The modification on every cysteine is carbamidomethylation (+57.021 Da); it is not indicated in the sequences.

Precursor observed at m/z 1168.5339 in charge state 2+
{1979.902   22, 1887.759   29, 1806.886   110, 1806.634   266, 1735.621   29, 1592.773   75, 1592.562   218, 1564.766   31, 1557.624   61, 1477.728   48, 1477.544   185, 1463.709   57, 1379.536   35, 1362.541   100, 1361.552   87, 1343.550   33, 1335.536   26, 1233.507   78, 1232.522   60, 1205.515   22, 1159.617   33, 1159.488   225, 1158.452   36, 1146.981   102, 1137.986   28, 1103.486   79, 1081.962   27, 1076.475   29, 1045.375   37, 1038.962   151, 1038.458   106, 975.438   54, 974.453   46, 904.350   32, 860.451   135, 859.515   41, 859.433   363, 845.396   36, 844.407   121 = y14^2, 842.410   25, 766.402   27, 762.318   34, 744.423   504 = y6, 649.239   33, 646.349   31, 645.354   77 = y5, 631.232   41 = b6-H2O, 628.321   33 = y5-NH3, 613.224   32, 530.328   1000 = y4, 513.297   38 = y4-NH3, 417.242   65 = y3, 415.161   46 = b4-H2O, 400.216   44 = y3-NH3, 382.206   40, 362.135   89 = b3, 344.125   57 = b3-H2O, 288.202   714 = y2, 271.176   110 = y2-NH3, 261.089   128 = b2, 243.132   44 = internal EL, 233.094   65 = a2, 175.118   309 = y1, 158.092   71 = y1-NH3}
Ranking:
#1 METASELGREEEDDVDLELR (confidence 0.99)
Mods: none
Precursor mass error: +2.0 ppm
Share of listed intensity explained: 51%
Cleavages seen: 9 of 19
Taxon: Homo sapiens
Order not shown by the fragments: M1-E2, A4-E6, L7-D14

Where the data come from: This one is from Homo sapiens. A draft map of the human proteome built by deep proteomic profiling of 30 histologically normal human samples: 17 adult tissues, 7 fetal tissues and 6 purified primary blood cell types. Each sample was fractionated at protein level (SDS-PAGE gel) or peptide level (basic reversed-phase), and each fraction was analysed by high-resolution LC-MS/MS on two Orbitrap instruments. Experimental condition: clinical group: histologically normal; time: adult; material: CD8+ T cells; extract: basic reversed-phase peptide fractionation; method: basic reversed-phase fractionation, LTQ Orbitrap Elite; fraction: 16. The sample was digested using trypsin. MS2 fragmentation method: HCD.